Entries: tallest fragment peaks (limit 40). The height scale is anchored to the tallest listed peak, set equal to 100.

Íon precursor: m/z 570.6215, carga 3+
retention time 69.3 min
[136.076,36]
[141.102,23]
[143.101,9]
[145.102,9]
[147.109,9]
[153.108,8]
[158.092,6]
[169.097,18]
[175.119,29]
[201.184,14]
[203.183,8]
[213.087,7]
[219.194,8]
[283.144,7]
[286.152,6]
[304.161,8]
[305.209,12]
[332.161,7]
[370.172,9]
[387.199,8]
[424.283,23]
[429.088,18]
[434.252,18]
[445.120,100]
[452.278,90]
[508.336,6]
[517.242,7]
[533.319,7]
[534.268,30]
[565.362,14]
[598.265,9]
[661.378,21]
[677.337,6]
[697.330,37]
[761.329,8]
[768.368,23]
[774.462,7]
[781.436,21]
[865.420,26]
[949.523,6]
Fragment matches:
452.28: b1
697.33: y5-CH4SO
136.08: Y immonium
534.27: y4-CH4SO
175.12: y1
865.42: y7-CH4SO
768.37: y6-CH4SO
424.28: a1
781.44: b4
565.36: b2
305.21: tag ion
598.27: y4
387.20: y3-CH4SO
761.33: y5
304.16: y2
332.16: internal PAY
949.52: b6
286.15: y2-H2O
158.09: y1-NH3
Putative peptide: [+304.2054]-FITDPAYFM[+15.9949]ER (confident)
Mods: an iTRAQ 8-plex tag on the N-terminus and oxidation on M9
Mass error: -0.6 ppm
Explained intensity: 56%
Backbone bonds with an ion: 7 of 10
Protein match: Huntingtin-associated protein 1 (Hap1, P54256)
Location: 441-451
Precursor neutral mass: 1708.843 Da
Order taken from the database: T3-D4, P5-A6, F8-M9

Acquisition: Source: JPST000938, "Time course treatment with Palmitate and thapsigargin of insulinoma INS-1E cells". The sample was taken from Rattus rattus. Proteins digested, iTRAQ 8-plex labelled, pooled, fractionated by liquid chromatography (fractions each run separately), analysed by LC-MS/MS on LTQ Orbitrap Velos. The sample: material: INS-1E insulinoma cells; strain: INS-1E. For digestion, trypsin was used. Instrument: LTQ Orbitrap Velos, HCD.